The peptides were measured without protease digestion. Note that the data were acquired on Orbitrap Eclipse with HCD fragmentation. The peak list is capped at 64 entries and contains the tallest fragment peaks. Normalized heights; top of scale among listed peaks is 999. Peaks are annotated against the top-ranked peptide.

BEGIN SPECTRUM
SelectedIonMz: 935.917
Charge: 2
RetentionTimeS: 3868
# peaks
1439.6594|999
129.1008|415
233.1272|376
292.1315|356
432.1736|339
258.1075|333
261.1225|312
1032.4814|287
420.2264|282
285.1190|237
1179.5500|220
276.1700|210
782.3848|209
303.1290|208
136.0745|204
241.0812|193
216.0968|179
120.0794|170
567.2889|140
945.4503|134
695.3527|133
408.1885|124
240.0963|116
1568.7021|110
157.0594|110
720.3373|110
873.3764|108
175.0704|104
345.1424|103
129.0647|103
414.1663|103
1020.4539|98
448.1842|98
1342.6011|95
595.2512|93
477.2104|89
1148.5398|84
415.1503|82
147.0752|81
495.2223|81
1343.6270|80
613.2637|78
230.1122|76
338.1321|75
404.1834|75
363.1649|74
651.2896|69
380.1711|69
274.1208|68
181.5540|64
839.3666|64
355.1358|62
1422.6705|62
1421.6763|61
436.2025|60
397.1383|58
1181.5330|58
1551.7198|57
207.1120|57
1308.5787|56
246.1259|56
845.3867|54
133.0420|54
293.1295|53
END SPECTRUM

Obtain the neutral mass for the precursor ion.
In daltons, 1869.819, from (m/z − 1.00728) × 2.

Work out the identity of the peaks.
120.08 immonium F, 129.06 int. GA, 133.04 immonium C(cam), 136.07 immonium Y, 147.08 a2, 157.06 b2-H2O, 175.07 b2, 216.10 int. SQ, 230.11 int. QE-CO, 233.13 int. PY-CO, 240.10 int. QE-H2O, 258.11 int. QE, 261.12 int. PY, 274.12 y2-H2O, 276.17 int. FK, 285.12 b3-H2O, 292.13 y2, 303.13 b3, 338.13 int. SYS, 345.14 int. SQE, 363.16 int. SGAF, 408.19 int. PYF, 414.17 b4-H2O, 415.15 b4-NH3, 420.23 y3, 432.17 b4, 436.20 int. FKC[+57.0215], 495.22 int. PYFS, 567.29 y4, 695.35 y6, 720.34 y12^2, 782.38 y7, 839.37 b7, 945.45 y8, 1032.48 y9, 1179.55 y10, 1342.60 y11, 1439.66 y12, 1568.70 y13

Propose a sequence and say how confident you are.
SSQEPYFSYSGAFKC[+57.0215]L
Chance of being right: 99%

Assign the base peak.
The signal at m/z 1439.6594 is annotated y12: the last 12 residues (PYFSYSGAFKCL), charge 1+.